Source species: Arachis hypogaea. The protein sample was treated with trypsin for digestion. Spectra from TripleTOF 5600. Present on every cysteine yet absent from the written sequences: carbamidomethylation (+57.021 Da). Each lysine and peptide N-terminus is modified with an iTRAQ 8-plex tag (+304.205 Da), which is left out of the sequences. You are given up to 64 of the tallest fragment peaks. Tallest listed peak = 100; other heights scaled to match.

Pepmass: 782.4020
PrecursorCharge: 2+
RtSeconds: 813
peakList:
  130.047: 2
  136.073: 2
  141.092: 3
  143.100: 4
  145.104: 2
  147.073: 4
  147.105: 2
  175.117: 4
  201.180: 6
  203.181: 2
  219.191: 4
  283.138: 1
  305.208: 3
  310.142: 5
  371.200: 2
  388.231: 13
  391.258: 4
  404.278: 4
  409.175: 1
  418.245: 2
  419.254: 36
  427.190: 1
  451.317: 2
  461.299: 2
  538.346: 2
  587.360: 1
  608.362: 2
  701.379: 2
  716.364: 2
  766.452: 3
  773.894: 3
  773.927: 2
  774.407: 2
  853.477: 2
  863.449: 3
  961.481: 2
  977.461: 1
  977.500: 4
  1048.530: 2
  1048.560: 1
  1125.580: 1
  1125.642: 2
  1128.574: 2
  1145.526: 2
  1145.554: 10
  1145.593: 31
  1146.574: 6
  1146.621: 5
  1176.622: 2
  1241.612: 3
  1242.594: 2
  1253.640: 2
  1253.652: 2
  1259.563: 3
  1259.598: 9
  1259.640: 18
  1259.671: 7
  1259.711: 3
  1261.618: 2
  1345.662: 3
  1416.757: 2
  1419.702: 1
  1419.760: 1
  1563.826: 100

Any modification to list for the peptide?
No, none.

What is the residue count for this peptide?
Residue count: 11.

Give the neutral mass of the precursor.
Result 1562.789 Da; calc: (m/z − 1.00728) × 2.

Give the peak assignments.
175.117 = y1, 388.231 = y3, 716.364 = y6, 863.449 = y7, 977.461 = y8, 1048.530 = y9, 1145.554 = y10, 419.254 = b1, 701.379 = b4, 371.200 = y3-NH3, 391.258 = a1, 773.894 = p-NH3(2+), 283.138 = PAN internal, 305.208 = intact tag

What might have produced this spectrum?
NPANFNVDNVR (99%)